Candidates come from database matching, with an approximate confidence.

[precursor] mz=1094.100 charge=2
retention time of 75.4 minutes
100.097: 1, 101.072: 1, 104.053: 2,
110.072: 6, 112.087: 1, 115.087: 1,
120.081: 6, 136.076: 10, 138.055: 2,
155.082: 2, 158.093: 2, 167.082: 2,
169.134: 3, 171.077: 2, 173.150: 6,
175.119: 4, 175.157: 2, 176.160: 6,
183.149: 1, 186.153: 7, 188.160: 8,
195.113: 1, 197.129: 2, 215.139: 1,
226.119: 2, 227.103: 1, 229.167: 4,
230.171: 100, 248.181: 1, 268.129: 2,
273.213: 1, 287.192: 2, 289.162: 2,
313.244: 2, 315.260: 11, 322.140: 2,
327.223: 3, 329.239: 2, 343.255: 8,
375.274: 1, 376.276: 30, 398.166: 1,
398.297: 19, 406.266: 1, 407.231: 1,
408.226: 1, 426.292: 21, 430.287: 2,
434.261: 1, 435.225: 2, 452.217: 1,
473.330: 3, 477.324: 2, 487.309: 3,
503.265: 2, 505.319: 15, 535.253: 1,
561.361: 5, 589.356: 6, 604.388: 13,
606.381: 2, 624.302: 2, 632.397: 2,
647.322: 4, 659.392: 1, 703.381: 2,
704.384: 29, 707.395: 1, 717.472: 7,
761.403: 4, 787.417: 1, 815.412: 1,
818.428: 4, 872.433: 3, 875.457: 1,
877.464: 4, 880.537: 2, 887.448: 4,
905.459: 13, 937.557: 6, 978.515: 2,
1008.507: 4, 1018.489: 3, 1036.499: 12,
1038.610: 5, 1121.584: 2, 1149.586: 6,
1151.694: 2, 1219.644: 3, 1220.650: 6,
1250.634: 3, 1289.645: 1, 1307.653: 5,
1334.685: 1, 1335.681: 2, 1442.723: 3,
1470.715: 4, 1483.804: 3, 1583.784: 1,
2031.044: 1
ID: [TMT6plex]-PVYDGGSMITGYIVEK[TMT6plex]
How sure: 99%
Molecular formula: C94[13C]8H161N19[15N]2O29S | Share of listed intensity explained: 70% | Bonds covered: 15 of 15 | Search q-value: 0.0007 | Protein: Titin (Ttn, A2ASS6) | Residues: 25333-25348 | Taxon: Mus musculus | Neutral mass: 2186.185 Da
Assignments: y(1) (376.28); y(2) (505.32); y(3) (604.39); y(4) (717.47); y(5) (880.54); y(6) (937.56); y(7) (1038.61); y(8) (1151.69); y(12) (1483.80); b(1) (327.22); b(2) (426.29); b(3) (589.36); b(4) (704.38); b(5) (761.40); b(6) (818.43); b(7) (905.46); b(8) (1036.50); b(9) (1149.59); b(10) (1250.63); b(11) (1307.65); b(12) (1470.72); y(2)-18 (487.31); b(7)-18 (887.45); b(8)-18 (1018.49); b(11)-18 (1289.65); a(2) (398.30); a(3) (561.36); a(7) (877.46); a(8) (1008.51); a(9) (1121.58); a(12) (1442.72); int(IT-18) (197.13); int(IT) (215.14); int(TGY) (322.14); int(ITGY) (435.23); imm(M) (104.05); imm(Y) (136.08); whole tag (230.17)

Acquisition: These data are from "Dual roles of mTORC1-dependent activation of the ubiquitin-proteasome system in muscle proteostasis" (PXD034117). organism=Mus musculus. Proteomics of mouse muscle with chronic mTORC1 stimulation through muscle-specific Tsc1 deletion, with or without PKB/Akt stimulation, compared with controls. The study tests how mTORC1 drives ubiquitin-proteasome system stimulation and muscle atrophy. Experimental condition: material: skeletal muscle. The protease used was trypsin. The spectra were recorded on Q Exactive HF.